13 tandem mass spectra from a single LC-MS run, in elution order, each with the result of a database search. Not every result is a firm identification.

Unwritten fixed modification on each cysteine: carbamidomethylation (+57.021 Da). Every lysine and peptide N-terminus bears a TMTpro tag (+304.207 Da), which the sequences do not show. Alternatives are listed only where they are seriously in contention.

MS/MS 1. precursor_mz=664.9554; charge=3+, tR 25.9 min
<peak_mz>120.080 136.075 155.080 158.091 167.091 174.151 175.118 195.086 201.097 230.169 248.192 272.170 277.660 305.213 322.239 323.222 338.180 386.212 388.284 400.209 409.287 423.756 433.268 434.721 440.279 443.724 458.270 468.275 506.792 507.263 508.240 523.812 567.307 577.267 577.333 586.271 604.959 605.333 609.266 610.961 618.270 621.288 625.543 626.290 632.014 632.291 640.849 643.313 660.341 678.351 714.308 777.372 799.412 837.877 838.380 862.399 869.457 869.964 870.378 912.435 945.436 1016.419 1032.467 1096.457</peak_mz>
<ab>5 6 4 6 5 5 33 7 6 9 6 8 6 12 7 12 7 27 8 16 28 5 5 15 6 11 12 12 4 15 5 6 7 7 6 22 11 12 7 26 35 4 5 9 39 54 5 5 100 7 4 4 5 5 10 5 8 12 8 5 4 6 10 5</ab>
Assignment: YHGHSM(+15.99)SDPGVS(+79.97)YR
Match probability: 0.55
Alternatives: YHGHSM(+15.99)S(+79.97)DPGVSYR (0.20); YHGHS(+79.97)M(+15.99)SDPGVSYR (0.20)
Localization is not certain.
Precursor neutral mass: 1991.844 Da
Peak assignments for the leading candidate:
136.075 immonium Y
155.080 internal PG
158.091 y(1)-NH3
167.091 internal HG-CO
175.118 y(1)
195.086 internal HG
305.213 intact tag
338.180 y(2)
400.209 b(4)^2
434.721 b(5)-H2O^2
440.279 a(1)
443.724 b(5)^2
468.275 b(1)
508.240 b(6)-H2O^2
577.333 a(2)
605.333 b(2)
609.266 b(8)-H2O^2
618.270 b(8)^2
632.291 p-H3PO4^3
660.341 y(6)-H3PO4
714.308 y(13)-H3PO4^2
799.412 b(4)
862.399 y(8)-H3PO4
1096.457 y(10)-H3PO4

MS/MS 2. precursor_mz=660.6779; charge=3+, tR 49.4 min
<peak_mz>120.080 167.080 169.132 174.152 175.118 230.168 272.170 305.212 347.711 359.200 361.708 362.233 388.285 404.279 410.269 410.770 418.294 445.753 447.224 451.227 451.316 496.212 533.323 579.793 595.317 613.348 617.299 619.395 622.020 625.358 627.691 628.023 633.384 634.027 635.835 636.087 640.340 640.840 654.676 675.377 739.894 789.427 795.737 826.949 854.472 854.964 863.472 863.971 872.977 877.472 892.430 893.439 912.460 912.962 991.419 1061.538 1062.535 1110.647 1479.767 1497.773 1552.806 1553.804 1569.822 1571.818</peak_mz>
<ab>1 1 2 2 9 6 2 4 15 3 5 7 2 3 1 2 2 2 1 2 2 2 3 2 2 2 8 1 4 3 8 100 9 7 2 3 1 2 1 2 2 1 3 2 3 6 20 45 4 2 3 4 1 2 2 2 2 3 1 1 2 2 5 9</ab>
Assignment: VEQATKPS(+79.97)FER
Match probability: 0.98
Alternatives: none in contention
Intensity explained: 40%
Precursor neutral mass: 1979.012 Da
Stretches of unproven order: Q3-K6, P7-S8, F9-E10
Peak assignments:
120.080 immonium F
175.118 y(1)
305.212 intact tag
404.279 b(1)
451.227 y(3)
533.323 b(2)
617.299 y(5)-H3PO4
628.023 p-H3PO4^3
633.384 b(6)^2
654.676 p-H2O^3
675.377 y(9)-H3PO4^2
739.894 y(10)-H3PO4^2
854.472 b(10)-H3PO4^2

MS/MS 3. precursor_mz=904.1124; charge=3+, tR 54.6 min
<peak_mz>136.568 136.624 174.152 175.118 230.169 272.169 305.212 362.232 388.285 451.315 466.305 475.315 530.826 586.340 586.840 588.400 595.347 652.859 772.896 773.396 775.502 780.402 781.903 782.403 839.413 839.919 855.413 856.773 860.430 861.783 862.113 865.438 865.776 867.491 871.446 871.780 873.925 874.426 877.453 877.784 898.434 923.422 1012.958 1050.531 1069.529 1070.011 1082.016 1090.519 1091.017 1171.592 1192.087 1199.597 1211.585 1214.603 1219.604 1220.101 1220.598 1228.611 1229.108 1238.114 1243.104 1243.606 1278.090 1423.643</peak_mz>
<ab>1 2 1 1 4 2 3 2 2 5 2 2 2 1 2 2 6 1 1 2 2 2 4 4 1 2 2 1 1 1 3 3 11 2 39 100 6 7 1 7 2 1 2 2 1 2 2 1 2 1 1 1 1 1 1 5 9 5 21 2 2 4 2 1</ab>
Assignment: GLLYDS(+79.97)DEEDEERPARK
Match probability: 0.99
Alternatives: none in contention
Intensity explained: 64%
Precursor neutral mass: 2709.315 Da
Stretches of unproven order: Y4-S6, P14-R16
Peak assignments:
305.212 intact tag
362.232 b(1)
451.315 y(1)
466.305 y(5)^2
475.315 b(2)
530.826 y(6)^2
586.340 y(7)-H2O^2
586.840 y(7)-H2O^2 isotope
588.400 b(3)
595.347 y(7)^2
652.859 y(8)^2
772.896 y(10)-H2O^2
773.396 y(10)-H2O^2 isotope
775.502 y(4)
781.903 y(10)^2
782.403 y(10)^2 isotope
839.413 y(11)^2
839.919 y(11)^2 isotope
871.446 p-H3PO4^3
871.780 p-H3PO4^3 isotope
873.925 y(12)-H3PO4^2
874.426 y(12)-H3PO4^2 isotope
898.434 p-NH3^3
1012.958 y(14)-H3PO4^2
1050.531 b(7)-H3PO4
1423.643 b(10)-H3PO4

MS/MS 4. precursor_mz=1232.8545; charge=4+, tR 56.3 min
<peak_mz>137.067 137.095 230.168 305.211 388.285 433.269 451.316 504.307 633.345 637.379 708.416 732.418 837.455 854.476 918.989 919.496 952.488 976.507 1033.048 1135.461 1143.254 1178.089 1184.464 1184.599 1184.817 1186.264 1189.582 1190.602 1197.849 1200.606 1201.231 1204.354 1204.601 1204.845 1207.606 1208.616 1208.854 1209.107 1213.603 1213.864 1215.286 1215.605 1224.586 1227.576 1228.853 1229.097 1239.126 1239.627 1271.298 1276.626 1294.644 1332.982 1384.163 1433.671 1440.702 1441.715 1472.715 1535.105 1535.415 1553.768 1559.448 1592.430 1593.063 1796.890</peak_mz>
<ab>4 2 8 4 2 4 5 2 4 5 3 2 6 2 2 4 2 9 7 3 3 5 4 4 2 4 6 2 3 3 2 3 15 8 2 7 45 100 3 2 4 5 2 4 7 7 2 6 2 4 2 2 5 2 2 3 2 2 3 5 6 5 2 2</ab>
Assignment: QAEVANQETKEDLPAENGETKTEES(+79.97)PASDEAGEK
Match probability: 0.75
Alternatives: QAEVANQETKEDLPAENGETKT(+79.97)EESPASDEAGEK (0.10); QAEVANQETKEDLPAENGET(+79.97)KTEESPASDEAGEK (0.10); QAEVANQETKEDLPAENGETKTEESPAS(+79.97)DEAGEK (0.05)
Localization is not certain.
Precursor neutral mass: 4927.389 Da
Peak assignments for the leading candidate:
305.211 intact tag
433.269 b(1)
451.316 y(1)
504.307 b(2)
633.345 b(3)
637.379 y(3)
708.416 y(4)
732.418 b(4)
837.455 y(5)
854.476 b(10)^2
918.989 b(11)^2
919.496 b(11)^2 isotope
952.488 y(6)
976.507 b(12)^2
1033.048 b(13)^2
1178.089 y(17)-H3PO4^2
1189.582 y(9)-H2O
1207.606 y(9)
1276.626 y(10)-H3PO4

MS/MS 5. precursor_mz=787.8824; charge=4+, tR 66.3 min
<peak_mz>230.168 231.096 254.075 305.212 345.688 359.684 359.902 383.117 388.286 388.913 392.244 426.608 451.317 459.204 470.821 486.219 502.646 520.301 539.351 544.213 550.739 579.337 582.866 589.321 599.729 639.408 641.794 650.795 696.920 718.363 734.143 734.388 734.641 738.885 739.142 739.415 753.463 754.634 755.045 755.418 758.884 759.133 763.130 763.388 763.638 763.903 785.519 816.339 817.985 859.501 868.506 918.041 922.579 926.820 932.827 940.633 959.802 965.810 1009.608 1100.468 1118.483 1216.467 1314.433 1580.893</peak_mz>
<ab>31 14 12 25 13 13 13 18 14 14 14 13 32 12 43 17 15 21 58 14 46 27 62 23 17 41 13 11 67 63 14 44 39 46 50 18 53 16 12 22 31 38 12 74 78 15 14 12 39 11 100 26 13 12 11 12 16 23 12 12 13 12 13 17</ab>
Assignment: SQS(+79.97)ESS(+79.97)DEVTELDLSHGKK
Match probability: 0.60
Alternatives: SQS(+79.97)ES(+79.97)SDEVTELDLSHGKK (0.40)
Localization is not certain.
Precursor neutral mass: 3147.500 Da
Peak assignments for the leading candidate:
231.096 internal TE
305.212 intact tag
359.902 y(4)^3
388.913 y(5)^3
392.244 b(1)
426.608 y(6)^3
451.317 y(1)
459.204 internal EVTE
470.821 y(3)^2
502.646 y(8)^3
520.301 b(2)
539.351 y(4)^2
579.337 y(10)^3
582.866 y(5)^2
589.321 b(3)-H3PO4
639.408 y(6)^2
696.920 y(7)^2
718.363 b(4)-H3PO4
753.463 y(8)^2
763.388 p-H3PO4^4
763.638 p-H3PO4^4 isotope
816.339 b(4)
817.985 y(9)^2
859.501 y(10)-H2O^2
868.506 y(10)^2
918.041 y(11)^2
940.633 y(3)
1216.467 b(8)-H3PO4
1314.433 b(8)

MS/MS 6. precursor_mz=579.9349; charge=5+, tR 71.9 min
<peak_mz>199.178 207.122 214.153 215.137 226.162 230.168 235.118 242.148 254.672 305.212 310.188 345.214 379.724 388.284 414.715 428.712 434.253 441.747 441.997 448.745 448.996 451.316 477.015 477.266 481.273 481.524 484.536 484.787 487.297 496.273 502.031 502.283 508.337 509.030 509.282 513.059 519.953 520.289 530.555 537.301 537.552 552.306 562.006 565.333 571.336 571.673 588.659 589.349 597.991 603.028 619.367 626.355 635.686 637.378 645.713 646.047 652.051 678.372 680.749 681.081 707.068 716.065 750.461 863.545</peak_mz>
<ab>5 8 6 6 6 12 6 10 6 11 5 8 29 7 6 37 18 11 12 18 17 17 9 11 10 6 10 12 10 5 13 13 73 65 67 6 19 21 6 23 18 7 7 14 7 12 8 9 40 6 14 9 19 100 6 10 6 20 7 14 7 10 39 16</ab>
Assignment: EVRS(+79.97)PTKAPHLQLIEGK
Match probability: 0.99
Alternatives: none in contention
Intensity explained: 56%
Precursor neutral mass: 2894.638 Da
Stretches of unproven order: V2-R3, P5-K7
Peak assignments:
207.122 internal PH-CO
214.153 internal LQ-CO
226.162 y(1)^2
235.118 internal PH
242.148 internal LQ
254.672 y(2)^2
305.212 intact tag
310.188 y(3)-H2O^2
345.214 b(3)^2
379.724 b(4)-H3PO4^2
428.712 b(4)^2
434.253 b(1)
451.316 y(1)
487.297 y(6)-H2O^2
496.273 b(7)^3
508.337 y(2)
519.953 b(8)^3
520.289 b(8)^3 isotope
552.306 b(9)^3
597.991 b(10)^3
619.367 y(3)-H2O
635.686 b(11)^3
637.378 y(3)
678.372 b(12)^3
680.749 y(13)^3
681.081 y(13)^3 isotope
716.065 b(13)^3
750.461 y(4)
863.545 y(5)

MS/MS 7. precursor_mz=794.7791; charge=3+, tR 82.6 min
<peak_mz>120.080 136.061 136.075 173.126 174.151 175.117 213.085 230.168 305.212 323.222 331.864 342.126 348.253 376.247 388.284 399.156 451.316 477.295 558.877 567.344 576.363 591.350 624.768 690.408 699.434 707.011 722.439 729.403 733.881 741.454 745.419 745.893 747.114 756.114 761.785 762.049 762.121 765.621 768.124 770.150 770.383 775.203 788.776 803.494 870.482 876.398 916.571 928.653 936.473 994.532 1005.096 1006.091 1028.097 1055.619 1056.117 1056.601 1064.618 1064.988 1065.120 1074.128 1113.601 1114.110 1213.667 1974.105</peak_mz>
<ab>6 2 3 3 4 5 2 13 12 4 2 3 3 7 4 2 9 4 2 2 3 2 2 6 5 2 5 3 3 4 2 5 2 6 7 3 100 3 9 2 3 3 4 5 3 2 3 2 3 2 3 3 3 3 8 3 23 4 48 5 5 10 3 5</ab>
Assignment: ATVNLLGEEKKS(+79.97)T
Match probability: 0.95
Alternatives: none in contention
Intensity explained: 36%
Precursor neutral mass: 2381.315 Da
Stretches of unproven order: G7-T13
Peak assignments:
305.212 intact tag
348.253 a(1)
376.247 b(1)
477.295 b(2)
576.363 b(3)
690.408 b(4)
733.881 y(7)^2
762.121 p-H3PO4^3
788.776 p-H2O^3
803.494 b(5)
916.571 b(6)
1213.667 b(9)-H2O

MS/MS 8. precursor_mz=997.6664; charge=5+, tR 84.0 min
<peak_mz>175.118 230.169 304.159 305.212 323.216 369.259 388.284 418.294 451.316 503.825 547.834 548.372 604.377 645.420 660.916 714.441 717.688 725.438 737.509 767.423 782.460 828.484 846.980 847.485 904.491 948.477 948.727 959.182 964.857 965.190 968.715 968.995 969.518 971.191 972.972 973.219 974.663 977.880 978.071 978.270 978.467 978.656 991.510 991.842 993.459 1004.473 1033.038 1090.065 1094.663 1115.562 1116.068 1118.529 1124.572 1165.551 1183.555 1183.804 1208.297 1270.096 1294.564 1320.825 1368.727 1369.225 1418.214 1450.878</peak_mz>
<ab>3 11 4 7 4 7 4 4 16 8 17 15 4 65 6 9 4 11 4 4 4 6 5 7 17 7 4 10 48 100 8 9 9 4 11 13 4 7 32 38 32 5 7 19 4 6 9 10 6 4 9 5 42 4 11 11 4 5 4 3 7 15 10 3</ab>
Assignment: KPATPAEDDEDDDIDLFGS(+79.97)DNEEEDKEAAQLREER
Match probability: 0.50
Alternatives: KPAT(+79.97)PAEDDEDDDIDLFGSDNEEEDKEAAQLREER (0.10)
Localization is not certain.
Precursor neutral mass: 4983.296 Da
Peak assignments for the leading candidate:
175.118 y(1)
304.159 y(2)
305.212 intact tag
369.259 b(1)^2
503.825 b(4)^2
737.509 b(1)
767.423 b(9)^2
978.071 p-H3PO4^5
978.270 p-H3PO4^5 isotope
978.467 p-H3PO4^5 2nd isotope
1004.473 b(13)^2
1118.529 b(15)^2

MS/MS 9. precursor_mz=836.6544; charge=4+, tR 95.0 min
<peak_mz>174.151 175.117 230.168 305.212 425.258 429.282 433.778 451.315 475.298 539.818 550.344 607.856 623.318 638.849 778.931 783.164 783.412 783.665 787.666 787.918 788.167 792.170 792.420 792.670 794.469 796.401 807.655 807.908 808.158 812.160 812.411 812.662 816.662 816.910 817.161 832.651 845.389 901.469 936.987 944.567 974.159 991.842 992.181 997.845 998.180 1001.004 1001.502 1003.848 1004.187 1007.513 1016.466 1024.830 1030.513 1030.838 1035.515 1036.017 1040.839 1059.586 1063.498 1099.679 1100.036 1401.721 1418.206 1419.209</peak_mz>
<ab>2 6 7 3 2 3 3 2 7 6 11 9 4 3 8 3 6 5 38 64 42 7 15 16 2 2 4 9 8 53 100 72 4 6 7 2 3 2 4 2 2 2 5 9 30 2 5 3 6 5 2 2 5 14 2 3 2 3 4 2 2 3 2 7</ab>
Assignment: KET(+79.97)ES(+79.97)EAEDNLDDLEKHLR
Match probability: 0.99
Alternatives: none in contention
Intensity explained: 45%
Precursor neutral mass: 3342.588 Da
Stretches of unproven order: K1-E2, T3-S5, E6-D9, N10-D12, L14-E15, H17-L18
Peak assignments:
175.117 y(1)
305.212 intact tag
425.258 y(3)
429.282 y(4)^2
433.778 b(2)^2
475.298 b(3)-H3PO4^2
539.818 b(4)-H3PO4^2
550.344 y(6)^2
607.856 y(7)^2
623.318 b(5)-H3PO4^2
778.931 y(10)^2
812.160 p-H3PO4^4
812.411 p-H3PO4^4 isotope
812.662 p-H3PO4^4 2nd isotope
845.389 b(9)-H3PO4^2
1001.004 y(14)^2
1001.502 y(14)^2 isotope
1016.466 b(12)-H3PO4^2
1035.515 y(15)-H3PO4^2
1036.017 y(15)-H3PO4^2 isotope
1099.679 y(6)
1100.036 y(16)-H3PO4^2

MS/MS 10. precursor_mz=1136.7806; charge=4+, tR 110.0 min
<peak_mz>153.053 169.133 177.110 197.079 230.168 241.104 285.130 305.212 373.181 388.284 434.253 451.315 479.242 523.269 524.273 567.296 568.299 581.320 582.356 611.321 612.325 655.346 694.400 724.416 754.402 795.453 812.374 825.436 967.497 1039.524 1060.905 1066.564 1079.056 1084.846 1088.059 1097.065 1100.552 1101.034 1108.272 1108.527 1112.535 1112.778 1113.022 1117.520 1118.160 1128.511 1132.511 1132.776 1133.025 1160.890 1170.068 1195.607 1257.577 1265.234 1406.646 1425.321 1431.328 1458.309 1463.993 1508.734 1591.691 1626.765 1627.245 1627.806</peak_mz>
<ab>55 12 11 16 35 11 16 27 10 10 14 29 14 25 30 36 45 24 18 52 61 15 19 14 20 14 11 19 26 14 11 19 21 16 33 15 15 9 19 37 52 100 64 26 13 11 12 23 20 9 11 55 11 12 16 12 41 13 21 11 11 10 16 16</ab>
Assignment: EFITGDVEPTDAES(+79.97)EWHSENEEEEKLAGDMK
Match probability: 0.45
Alternatives: EFITGDVEPTDAESEWHS(+79.97)ENEEEEKLAGDMK (0.45)
Localization is not certain.
Precursor neutral mass: 4543.093 Da
Peak assignments for the leading candidate:
305.212 intact tag
434.253 b(1)
451.315 y(1)
581.320 b(2)
582.356 y(2)
694.400 b(3)
754.402 y(4)
795.453 b(4)
825.436 y(5)
967.497 b(6)
1066.564 b(7)
1132.511 p-NH3^4
1195.607 b(8)
1508.734 b(11)

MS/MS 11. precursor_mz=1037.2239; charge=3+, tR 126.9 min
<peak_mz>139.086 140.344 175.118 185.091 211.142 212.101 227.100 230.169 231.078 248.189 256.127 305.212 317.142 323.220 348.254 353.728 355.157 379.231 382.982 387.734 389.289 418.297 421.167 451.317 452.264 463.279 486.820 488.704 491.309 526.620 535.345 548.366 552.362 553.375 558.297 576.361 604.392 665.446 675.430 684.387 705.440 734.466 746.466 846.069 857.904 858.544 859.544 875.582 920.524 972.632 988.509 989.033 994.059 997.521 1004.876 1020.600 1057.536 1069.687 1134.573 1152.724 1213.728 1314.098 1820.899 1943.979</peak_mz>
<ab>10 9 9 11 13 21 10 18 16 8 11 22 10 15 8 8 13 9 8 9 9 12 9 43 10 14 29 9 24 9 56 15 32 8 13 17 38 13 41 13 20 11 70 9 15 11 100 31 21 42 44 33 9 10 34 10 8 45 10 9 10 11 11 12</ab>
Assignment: ASLVALPEQT(+79.97)ASEEETPPPLLTK
Match probability: 0.65
Alternatives: ASLVALPEQTASEEET(+79.97)PPPLLTK (0.25); ASLVALPEQTAS(+79.97)EEETPPPLLTK (0.10)
Localization is not certain.
Precursor neutral mass: 3108.650 Da
Peak assignments for the leading candidate:
211.142 internal LP
227.100 internal PE
305.212 intact tag
348.254 a(1)
355.157 internal PEQ
451.317 y(1)
463.279 b(2)
486.820 y(6)^2
535.345 y(7)^2
548.366 a(3)
552.362 y(2)
576.361 b(3)
665.446 y(3)
675.430 b(4)
746.466 b(5)
858.544 y(5)-NH3
859.544 b(6)
875.582 y(5)
972.632 y(6)
1069.687 y(7)
1152.724 y(8)-H2O

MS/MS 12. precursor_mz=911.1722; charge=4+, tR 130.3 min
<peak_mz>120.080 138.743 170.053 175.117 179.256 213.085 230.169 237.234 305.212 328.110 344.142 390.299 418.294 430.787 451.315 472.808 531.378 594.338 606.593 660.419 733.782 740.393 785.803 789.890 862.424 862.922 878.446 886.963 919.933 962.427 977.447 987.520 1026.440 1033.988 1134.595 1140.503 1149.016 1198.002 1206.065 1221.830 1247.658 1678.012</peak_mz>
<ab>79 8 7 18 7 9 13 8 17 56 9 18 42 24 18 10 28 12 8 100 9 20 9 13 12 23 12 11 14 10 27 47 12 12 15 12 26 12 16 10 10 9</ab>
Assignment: ILEPDDFLDDLDDEDYEEDT(+79.97)PKRR
Match probability: 0.99
Alternatives: none in contention
Intensity explained: 79%
Precursor neutral mass: 3640.660 Da
Stretches of unproven order: P4-D6, D10-L11, D12-T20, P21-R23
Peak assignments:
120.080 immonium F
175.117 y(1)
213.085 internal PD
305.212 intact tag
328.110 internal PDD
344.142 internal LDD
390.299 a(1)
418.294 b(1)
430.787 y(4)^2
531.378 b(2)
594.338 y(7)-H3PO4^2
660.419 b(3)
740.393 y(9)-H3PO4^2
862.424 y(11)-H3PO4^2
862.922 y(11)-H3PO4^2 isotope
919.933 y(12)-H3PO4^2
977.447 y(13)-H3PO4^2
987.520 b(6)
1026.440 y(13)^2
1033.988 y(14)-H3PO4^2
1134.595 b(7)
1140.503 y(15)^2
1149.016 y(16)-H3PO4^2
1198.002 y(16)^2
1247.658 b(8)

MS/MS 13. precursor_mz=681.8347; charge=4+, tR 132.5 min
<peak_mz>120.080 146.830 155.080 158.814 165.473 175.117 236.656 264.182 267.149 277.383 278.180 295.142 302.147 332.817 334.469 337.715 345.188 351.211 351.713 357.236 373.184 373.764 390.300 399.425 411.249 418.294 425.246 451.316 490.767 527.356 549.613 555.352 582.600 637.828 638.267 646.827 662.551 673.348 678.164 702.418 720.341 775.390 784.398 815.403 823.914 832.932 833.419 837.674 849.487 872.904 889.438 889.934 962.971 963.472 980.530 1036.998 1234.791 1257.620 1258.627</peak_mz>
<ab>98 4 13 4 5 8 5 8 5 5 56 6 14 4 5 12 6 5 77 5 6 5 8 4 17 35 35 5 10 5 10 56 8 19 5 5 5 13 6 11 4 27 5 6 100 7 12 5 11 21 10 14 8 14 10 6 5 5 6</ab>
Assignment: LHFFMPGFAPLTSRGS(+79.97)QQYR
Match probability: 0.70
Alternatives: LHFFMPGFAPLTS(+79.97)RGSQQYR (0.25)
Localization is not certain.
Precursor neutral mass: 2723.310 Da
Peak assignments for the leading candidate:
120.080 immonium F
155.080 internal PG
175.117 y(1)
267.149 internal FF-CO
278.180 b(2)^2
295.142 internal FF
302.147 internal PGF
351.713 b(3)^2
373.184 internal PGFA
390.300 a(1)
418.294 b(1)
425.246 b(4)^2
490.767 b(5)^2
527.356 a(2)
555.352 b(2)
637.828 y(11)-H3PO4^2
673.348 y(12)-H3PO4^2
702.418 b(3)
720.341 y(6)-H3PO4
775.390 y(14)-H3PO4^2
823.914 y(15)-H3PO4^2
849.487 b(4)
872.904 y(15)^2
889.438 y(16)-H3PO4^2
889.934 y(16)-H3PO4^2 isotope
962.971 y(17)-H3PO4^2
963.472 y(8)-H3PO4
980.530 b(5)

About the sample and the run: The study's record names Homo sapiens and Bos taurus. Recorded for this sample: strain: Expi293; material: cell line tryptic peptides; treatment: pooled quench conditions; extract: phosphopeptide enriched (Zr IMAC); pooled channels: Tris, hydroxylamine, methylamine quench. Digested with trypsin. The instrument was Orbitrap Ascend, and the fragmentation method was HCD.